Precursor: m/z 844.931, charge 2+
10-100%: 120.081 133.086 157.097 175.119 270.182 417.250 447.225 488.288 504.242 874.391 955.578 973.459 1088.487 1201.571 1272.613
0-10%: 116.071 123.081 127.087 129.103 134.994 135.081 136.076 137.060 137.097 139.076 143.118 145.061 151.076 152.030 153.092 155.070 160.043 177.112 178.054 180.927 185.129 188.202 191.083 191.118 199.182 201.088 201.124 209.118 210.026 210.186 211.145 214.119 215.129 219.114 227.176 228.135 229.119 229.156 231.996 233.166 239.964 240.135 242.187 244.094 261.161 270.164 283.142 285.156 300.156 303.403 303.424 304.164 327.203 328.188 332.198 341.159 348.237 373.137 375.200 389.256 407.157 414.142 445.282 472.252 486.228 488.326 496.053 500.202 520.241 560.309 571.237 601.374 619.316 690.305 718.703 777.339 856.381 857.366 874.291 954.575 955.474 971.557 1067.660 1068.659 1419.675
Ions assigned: immonium F at 120.081, a1+ at 129.103, b1+ at 157.097, y1+ at 175.119, int AL at 185.129, int FA-CO at 191.118, int EA at 201.088, int LD-CO at 201.124, int FA at 219.114, int LD at 229.119, int IF-CO at 233.166, a2+ at 242.187, int IF at 261.161, b2+ at 270.182, int ALD at 300.156, y2+ at 304.164, int LDV at 328.188, int IFA at 332.198, y3+ at 375.200, a3+ at 389.256, b3+ at 417.250, int IFAL at 445.282, int FALD at 447.225, y4-H2O+ at 486.228, b4+ at 488.288, int PSADE at 500.202, y4+ at 504.242, int PSADEA at 571.237, b5+ at 601.374, y6+ at 690.305, y7+ at 777.339, y8-H2O+ at 856.381, y8-NH3+ at 857.366, y8+ at 874.391, y9+ at 973.459, y10+ at 1088.487, y11+ at 1201.571, y12+ at 1272.613, y13+ at 1419.675
Candidates, best first: {"[Carbamyl]-LIFALDVPSADEAER": "probable, 90%"}
Modifications: carbamylation on the N-terminus
Formula: C74H117N19O26
Explained intensity: 74%
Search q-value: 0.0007
Taxon: Candidatus Nitrospira
Neutral mass: 1687.847 Da
Order not fixed by the main ion series: A10-D11

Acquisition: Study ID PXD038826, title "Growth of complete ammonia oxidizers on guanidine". Sample: Candidatus Nitrospira inopinata. Protease used: trypsin. MS2 spectra: HCD, acquired on Q Exactive HF.